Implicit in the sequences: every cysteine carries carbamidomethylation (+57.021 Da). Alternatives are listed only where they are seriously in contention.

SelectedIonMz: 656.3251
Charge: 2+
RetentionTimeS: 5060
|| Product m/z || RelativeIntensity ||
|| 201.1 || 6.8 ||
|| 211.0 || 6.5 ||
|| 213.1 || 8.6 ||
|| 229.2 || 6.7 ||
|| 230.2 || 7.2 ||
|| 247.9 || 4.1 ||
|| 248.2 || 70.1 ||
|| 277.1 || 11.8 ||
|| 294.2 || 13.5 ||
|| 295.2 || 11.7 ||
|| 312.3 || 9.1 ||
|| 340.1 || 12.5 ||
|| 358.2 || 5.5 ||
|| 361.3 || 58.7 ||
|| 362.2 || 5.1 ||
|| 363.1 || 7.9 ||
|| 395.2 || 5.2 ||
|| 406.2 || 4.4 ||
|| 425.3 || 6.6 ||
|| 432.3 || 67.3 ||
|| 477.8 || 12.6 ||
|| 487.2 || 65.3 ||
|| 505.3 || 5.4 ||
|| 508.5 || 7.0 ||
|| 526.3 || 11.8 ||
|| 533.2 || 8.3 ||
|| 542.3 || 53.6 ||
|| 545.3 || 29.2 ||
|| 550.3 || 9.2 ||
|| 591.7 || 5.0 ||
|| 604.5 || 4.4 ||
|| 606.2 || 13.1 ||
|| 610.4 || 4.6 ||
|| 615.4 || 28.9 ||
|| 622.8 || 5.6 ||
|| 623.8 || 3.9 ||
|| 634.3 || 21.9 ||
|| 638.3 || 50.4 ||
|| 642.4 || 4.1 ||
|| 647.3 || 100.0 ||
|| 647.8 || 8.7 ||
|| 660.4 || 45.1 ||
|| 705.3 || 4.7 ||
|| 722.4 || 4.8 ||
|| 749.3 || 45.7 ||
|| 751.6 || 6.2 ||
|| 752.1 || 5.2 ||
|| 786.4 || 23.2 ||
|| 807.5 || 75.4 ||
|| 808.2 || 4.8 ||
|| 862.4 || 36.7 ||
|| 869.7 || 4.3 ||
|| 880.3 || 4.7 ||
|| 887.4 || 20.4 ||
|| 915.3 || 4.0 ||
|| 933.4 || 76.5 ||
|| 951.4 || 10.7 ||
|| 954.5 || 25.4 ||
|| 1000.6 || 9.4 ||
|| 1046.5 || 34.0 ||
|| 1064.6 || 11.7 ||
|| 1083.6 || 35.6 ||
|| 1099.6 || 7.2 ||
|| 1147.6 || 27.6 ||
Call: EVEM(ox)FDLALTK (high, 99%)
Formula: C58H94N12O20S; Precursor mass error: -5.5 ppm; Matched intensity: 75%; Bond coverage: 9 of 10; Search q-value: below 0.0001; Source protein: Uncharacterized protein (AB1Y20_013387, A0AB34IGJ4); Organism: Prymnesium parvum; Neutral mass: 1310.636 Da
Peak annotations:
- y2, 248.2
- y3, 361.3
- y4, 432.3
- y5, 545.3
- y6, 660.4
- y7, 807.5
- y8, 954.5
- y8^2, 477.8
- y9, 1083.6
- y9^2, 542.3
- y10^2, 591.7
- b2, 229.2
- b3, 358.2
- b4, 505.3
- b7, 880.3
- b8, 951.4
- b9, 1064.6
- y2-H2O, 230.2
- y6-H2O, 642.4
- y7-H2O^2, 395.2
- b2-H2O, 211.0
- b3-H2O, 340.1
- b4-H2O, 487.2
- b5-H2O, 634.3
- b6-H2O, 749.3
- b7-H2O, 862.4
- b8-H2O, 933.4
- b9-H2O, 1046.5
- b10-H2O, 1147.6
- a2, 201.1
- prec-H2O^2, 647.3
- y3 M+1, 362.2

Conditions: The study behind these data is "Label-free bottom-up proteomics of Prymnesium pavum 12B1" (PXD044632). Sampled organism(s): Prymnesium parvum. The enzyme used for digestion was trypsin. MS2 spectra: CID, acquired on Orbitrap Fusion. The fragment scans are low resolution (about ±0.5 m/z).